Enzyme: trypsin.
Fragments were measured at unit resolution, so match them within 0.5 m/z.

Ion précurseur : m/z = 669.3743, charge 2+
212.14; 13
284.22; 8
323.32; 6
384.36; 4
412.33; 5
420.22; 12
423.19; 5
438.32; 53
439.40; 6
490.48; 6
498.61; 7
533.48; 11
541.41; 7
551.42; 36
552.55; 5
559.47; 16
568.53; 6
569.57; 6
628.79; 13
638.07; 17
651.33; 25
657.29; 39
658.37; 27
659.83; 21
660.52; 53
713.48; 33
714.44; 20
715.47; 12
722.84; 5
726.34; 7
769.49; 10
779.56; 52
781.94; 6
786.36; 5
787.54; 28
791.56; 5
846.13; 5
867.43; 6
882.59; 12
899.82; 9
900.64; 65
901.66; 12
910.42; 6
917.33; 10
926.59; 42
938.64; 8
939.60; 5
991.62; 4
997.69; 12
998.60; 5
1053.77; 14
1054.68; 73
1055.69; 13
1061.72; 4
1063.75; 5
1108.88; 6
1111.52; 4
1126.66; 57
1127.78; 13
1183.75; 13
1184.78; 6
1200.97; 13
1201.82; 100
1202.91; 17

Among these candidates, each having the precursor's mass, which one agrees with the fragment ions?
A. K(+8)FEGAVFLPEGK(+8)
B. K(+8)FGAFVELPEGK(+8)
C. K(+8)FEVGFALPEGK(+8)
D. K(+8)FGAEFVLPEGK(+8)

B fits best.

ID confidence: 99%
Assignments:
* 212.14 = y2
* 284.22 = b2
* 384.36 = a4
* 412.33 = b4
* 438.32 = y4
* 439.40 = y4 isotope
* 533.48 = y5-H2O
* 541.41 = b5-H2O
* 551.42 = y5
* 552.55 = y5 isotope
* 559.47 = b5
* 660.52 = precursor-H2O^2+
* 769.49 = b7-H2O
* 779.56 = y7
* 787.54 = b7
* 882.59 = b8-H2O
* 900.64 = b8
* 901.66 = b8 isotope
* 926.59 = y8
* 997.69 = y9 or b9
* 1054.68 = y10
* 1055.69 = y10 isotope
* 1126.66 = b10
* 1127.78 = b10 isotope
* 1183.75 = b11
* 1201.82 = y11
* 1202.91 = y11 isotope